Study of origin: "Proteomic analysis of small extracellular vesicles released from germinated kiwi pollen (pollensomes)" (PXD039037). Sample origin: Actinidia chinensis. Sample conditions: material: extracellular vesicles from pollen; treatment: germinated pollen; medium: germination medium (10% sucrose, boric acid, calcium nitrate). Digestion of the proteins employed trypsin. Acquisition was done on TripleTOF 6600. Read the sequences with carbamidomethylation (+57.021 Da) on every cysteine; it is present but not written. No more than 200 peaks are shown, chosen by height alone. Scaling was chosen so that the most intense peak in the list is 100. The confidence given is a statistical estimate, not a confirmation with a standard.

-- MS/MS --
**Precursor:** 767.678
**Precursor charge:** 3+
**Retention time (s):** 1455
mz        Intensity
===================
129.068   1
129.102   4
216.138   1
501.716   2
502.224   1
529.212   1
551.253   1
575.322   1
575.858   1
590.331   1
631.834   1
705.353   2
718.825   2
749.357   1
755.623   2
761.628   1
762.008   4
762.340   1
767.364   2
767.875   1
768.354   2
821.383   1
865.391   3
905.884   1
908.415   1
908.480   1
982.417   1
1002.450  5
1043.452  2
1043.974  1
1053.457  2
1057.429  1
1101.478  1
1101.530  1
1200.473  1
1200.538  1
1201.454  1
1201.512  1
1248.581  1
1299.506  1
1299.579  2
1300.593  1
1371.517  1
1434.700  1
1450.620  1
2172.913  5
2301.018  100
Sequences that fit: {"KSNSEDTGYAFVHCDVTGTGR": "90%"}
Elemental formula: C95H145N29O36S
Calculated mass: 2300.0128 Da
Backbone bonds with an ion: 10 of 20
Protein: Pectinesterase (CEY00_Acc02758, A0A2R6RR27)
Position in protein: 248-268
Species: Actinidia chinensis
Peak identities: y6 = 590.331, y7 = 705.353, y8 = 865.391, y9 = 1002.450, y9^2 = 501.716, y10 = 1101.530, y10^2 = 551.253, y11 = 1248.581, y19^2 = 1043.452, y20 = 2172.913, b2 = 216.138, b9 = 982.417, b10 = 1053.457, b11 = 1200.538, b12 = 1299.579, b13^2 = 718.825, b16^2 = 905.884, precursor-NH3^3 = 762.008, precursor = 2301.018, precursor-NH3^3 isotope = 762.340, b12 isotope = 1300.593